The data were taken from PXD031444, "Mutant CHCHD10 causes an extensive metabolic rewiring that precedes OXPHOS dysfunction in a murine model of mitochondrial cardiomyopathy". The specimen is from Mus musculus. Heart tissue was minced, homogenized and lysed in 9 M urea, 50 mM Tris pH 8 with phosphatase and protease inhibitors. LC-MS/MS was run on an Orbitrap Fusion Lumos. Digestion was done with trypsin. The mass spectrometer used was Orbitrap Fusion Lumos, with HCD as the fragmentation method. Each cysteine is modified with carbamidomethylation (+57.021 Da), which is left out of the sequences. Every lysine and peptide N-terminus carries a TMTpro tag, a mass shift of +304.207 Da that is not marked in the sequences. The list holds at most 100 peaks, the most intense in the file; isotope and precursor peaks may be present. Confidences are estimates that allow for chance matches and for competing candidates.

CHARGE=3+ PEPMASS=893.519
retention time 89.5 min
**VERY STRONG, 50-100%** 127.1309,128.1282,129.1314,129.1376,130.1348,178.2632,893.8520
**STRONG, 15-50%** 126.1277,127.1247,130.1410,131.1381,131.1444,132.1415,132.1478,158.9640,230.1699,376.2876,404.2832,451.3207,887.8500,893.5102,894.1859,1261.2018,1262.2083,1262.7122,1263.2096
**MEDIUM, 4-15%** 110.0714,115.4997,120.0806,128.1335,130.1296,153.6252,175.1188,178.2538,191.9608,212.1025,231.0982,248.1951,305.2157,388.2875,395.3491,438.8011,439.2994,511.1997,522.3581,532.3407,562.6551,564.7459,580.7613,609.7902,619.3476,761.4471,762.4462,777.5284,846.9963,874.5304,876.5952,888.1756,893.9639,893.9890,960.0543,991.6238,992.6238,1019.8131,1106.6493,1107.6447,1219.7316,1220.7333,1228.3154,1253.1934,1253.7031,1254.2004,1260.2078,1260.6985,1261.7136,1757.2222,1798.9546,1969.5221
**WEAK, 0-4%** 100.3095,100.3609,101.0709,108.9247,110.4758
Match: VQTQLNTEQLIDDVVAKR [almost certain]
Chemical formula: C104[13C]14H202N28[15N]4O37; Theoretical neutral mass: 2677.5260 Da; Intensity explained: 57%; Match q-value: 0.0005; Protein: UAP56-interacting factor (Fyttd1, Q91Z49); Protein positions: 198-215; Species: Mus musculus; Neutral mass: 2677.535 Da; Order taken from the database: T3-Q4, N6-L10, V15-K17
Ions assigned: 130.13 -> reporter, 129.14 -> reporter, 129.13 -> reporter, 128.13 -> reporter, 127.13 -> reporter, 131.14 -> reporter, 127.12 -> reporter, 130.14 -> reporter, 126.13 -> reporter, 132.14 -> reporter, 132.15 -> reporter, 131.14 -> reporter, 893.51 -> precursor+++, 404.28 -> b1, 376.29 -> a1, 1106.65 -> y7, 175.12 -> y1, 761.45 -> b4, 1107.64 -> y7 iso1, 876.60 -> y5, 1219.73 -> y8, 305.22 -> tag ion, 874.53 -> b5, 128.13 -> reporter, 532.34 -> b2, 1220.73 -> y8 iso1, 992.62 -> y6 iso1, 438.80 -> y5++, 439.30 -> y5++ iso1, 991.62 -> y6, 777.53 -> y4, 762.45 -> b4 iso1, 130.13 -> reporter, 101.07 -> imm. Q